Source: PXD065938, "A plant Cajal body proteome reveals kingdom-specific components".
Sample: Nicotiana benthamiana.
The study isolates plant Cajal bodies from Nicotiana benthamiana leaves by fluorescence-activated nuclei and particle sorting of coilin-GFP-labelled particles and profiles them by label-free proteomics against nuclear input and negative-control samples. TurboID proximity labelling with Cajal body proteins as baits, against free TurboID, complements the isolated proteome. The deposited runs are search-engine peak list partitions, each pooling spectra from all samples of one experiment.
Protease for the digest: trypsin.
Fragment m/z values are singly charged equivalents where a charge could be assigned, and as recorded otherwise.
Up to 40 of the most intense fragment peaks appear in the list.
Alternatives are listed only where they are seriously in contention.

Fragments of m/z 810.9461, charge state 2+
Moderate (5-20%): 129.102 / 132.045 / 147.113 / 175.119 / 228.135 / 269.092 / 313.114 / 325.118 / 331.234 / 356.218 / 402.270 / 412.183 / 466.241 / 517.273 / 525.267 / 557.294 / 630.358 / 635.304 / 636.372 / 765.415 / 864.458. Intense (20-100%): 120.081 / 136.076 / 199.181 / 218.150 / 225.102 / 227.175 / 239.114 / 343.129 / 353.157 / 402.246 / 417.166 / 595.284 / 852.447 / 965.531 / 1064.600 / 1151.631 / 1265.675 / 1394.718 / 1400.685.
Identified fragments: 147.113 [y(1)], 218.150 [y(2)], 331.234 [y(3)], 402.270 [y(4)], 636.372 [y(6)], 765.415 [y(7)], 852.447 [y(8)], 965.531 [y(9)], 1064.600 [y(10)], 1151.631 [y(11)], 1265.675 [y(12)], 1394.718 [y(13)], 227.175 [b(2)], 356.218 [b(3)], 557.294 [b(5)], 129.102 [y(1)-H2O], 199.181 [a(2)], 136.076 [immonium Y]
Best match: LIENSVLSEYAAIAK [99%]
Modifications: none; Calculated mass: 1619.8770 Da; Precursor mass error: +0.4 ppm; Intensity explained: 57%; Backbone bonds with an ion: 12 of 14; Neutral mass: 1619.878 Da; Stretches of unproven order: Y10-A11